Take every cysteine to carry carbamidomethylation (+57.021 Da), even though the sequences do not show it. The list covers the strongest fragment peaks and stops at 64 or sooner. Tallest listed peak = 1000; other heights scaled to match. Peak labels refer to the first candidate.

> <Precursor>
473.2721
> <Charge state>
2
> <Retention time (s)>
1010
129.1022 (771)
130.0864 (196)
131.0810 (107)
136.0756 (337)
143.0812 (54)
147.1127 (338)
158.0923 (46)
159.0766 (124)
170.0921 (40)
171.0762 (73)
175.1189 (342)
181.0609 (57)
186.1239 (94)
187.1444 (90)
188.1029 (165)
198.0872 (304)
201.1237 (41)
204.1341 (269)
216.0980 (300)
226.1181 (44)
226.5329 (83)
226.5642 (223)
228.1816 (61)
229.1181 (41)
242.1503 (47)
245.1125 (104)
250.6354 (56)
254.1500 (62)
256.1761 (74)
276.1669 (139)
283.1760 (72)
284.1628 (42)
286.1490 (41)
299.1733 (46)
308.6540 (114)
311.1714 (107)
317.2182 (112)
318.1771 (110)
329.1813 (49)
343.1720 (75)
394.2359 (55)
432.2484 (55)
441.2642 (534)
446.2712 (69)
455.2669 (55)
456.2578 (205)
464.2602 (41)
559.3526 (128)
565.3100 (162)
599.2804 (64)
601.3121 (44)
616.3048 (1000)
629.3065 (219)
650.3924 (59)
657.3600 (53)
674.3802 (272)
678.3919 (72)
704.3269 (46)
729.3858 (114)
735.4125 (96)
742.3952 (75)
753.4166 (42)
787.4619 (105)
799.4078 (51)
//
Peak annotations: 129.1022 -> y1-H2O | 130.0864 -> y1-NH3 | 131.0810 -> a2 | 147.1127 -> y1 | 159.0766 -> b2 | 186.1239 -> y2-H2O | 204.1341 -> y2 | 254.1500 -> b3-H2O | 318.1771 -> y3 | 329.1813 -> y6-NH3^2 | 394.2359 -> y7^2 | 446.2712 -> y4 | 464.2602 -> prec-H2O^2 | 559.3526 -> y5 | 657.3600 -> y6-NH3 | 674.3802 -> y6 | 787.4619 -> y7
Ranking: {"GTIDLKNGK": "confident"}
Theoretical neutral mass: 944.5291 Da
Mass error: +0.6 ppm
Protein match: Phosphoglycerate dehydrogenase-like oxidoreductase (Ferpe_0341, H9UAD9)
Protein's organism: Fervidobacterium pennivorans

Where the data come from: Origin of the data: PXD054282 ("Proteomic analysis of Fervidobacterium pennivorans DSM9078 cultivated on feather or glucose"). organism=Fervidobacterium pennivorans DSM 9078. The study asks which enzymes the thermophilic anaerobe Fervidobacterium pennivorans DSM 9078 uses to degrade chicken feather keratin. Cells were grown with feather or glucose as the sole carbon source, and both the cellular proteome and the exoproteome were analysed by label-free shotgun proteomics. Proteins were extracted by bead-beating, briefly run into SDS-PAGE as a single band, alkylated and digested with trypsin. Peptides were analysed on an Orbitrap Exploris 480 in data-dependent mode and quantified by spectral counting. Peptides were generated by digestion with trypsin. For these measurements the instrument was Orbitrap Exploris 480.